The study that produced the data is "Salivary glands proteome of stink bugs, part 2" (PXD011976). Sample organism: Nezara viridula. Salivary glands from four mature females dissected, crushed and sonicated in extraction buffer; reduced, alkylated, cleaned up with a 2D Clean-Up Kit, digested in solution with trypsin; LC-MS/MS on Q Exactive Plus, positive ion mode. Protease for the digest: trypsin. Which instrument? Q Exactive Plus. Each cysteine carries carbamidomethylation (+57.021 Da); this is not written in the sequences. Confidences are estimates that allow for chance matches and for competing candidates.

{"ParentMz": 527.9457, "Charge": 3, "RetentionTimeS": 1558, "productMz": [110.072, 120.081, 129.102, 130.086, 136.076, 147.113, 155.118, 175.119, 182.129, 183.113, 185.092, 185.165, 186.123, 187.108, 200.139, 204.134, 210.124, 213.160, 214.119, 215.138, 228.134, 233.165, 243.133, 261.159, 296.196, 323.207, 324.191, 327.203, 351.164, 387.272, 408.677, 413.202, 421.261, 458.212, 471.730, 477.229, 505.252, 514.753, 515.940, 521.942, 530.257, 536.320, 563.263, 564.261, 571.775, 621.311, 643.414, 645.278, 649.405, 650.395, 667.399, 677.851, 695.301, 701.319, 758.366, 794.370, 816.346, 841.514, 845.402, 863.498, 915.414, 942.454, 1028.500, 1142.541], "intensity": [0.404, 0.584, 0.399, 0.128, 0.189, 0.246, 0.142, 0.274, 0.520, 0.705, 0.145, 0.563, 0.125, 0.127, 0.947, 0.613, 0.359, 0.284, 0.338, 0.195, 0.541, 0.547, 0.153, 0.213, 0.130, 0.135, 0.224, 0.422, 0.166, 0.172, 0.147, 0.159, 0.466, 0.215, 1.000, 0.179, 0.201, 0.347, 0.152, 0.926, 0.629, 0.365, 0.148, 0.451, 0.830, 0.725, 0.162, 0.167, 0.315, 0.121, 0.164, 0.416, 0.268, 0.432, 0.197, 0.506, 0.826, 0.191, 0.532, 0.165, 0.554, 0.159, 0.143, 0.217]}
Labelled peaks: 147.11: y1 | 204.13: y2 | 477.23: y5 | 564.26: y6 | 701.32: y7 | 351.16: y7^2 | 816.35: y8 | 408.68: y8^2 | 915.41: y9 | 458.21: y9^2 | 1028.50: y10 | 514.75: y10^2 | 1142.54: y11 | 571.78: y11^2 | 621.31: y12^2 | 677.85: y13^2 | 228.13: b2 | 129.10: y1-H2O | 130.09: y1-NH3 | 186.12: y2-H2O | 187.11: y2-NH3 | 563.26: y11-NH3^2 | 210.12: b2-H2O | 323.21: b3-H2O | 324.19: b3-NH3 | 536.32: b5-H2O | 649.41: b6-H2O | 863.50: b8-H2O | 200.14: a2 | 521.94: prec-H2O^3 | 185.17: internal VI-CO | 213.16: internal VI | 214.12: internal VN | 327.20: internal IVN | 110.07: immonium H
ID: QVIVNLVDHSGSEGK (0.99)
Calculated monoisotopic mass: 1580.8158 Da; Error: -0.4 ppm; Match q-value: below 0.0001; From protein: Phosphatidylinositol-3-phosphatase SAC1 (NEZAVI_LOCUS3756, A0A9P0EAR4); Protein positions: 306-320; Taxon: Nezara viridula; Measured neutral mass: 1580.815 Da; Residues whose order the peaks leave open: Q1-V2, G11-E13